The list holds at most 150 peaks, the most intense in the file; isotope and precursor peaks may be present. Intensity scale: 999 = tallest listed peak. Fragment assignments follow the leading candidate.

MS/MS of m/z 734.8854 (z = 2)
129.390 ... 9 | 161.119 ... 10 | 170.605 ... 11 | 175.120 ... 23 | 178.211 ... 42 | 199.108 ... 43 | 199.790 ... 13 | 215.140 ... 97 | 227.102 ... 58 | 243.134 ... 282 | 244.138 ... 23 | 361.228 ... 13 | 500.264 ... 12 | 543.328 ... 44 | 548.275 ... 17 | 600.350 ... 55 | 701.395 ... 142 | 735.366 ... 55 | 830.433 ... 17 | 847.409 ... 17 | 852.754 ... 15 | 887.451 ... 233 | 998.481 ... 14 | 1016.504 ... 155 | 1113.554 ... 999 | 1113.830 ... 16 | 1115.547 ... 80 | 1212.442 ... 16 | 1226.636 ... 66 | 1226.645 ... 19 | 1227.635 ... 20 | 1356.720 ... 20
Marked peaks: 1113.55 y(11) | 243.13 b(2) | 887.45 y(9) | 1016.50 y(10) | 701.40 y(7) | 215.14 a(2) | 1226.64 y(12) | 227.10 PE internal | 600.35 y(6) | 543.33 y(5) | 199.11 PE-CO internal | 244.14 b(2)+i | 175.12 y(1) | 1227.64 y(12)+i | 830.43 y(8) | 548.28 y(11)-H2O²⁺ | 998.48 y(10)-H2O
Best match: LELPEGETGPSAIR
Confidence: very high
Modified residues: none | Elemental formula: C63H105N17O23 | Share of listed intensity explained: 87% | Backbone bonds with an ion: 9 of 13 | Order taken from the database: L1-E2, P10-I13

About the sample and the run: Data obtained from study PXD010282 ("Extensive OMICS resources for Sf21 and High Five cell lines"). Species listed for the study: Spodoptera frugiperda and Trichoplusia ni. Sample conditions: strain: High Five; material: cells; extract: tryptic peptides, high pH reversed-phase prefractionated; method: MaxQuant Andromeda peak list, HCD FTMS. Digestion protease: trypsin. The peak lists were processed by MaxQuant, which moves fragments of known charge to their 1+ m/z.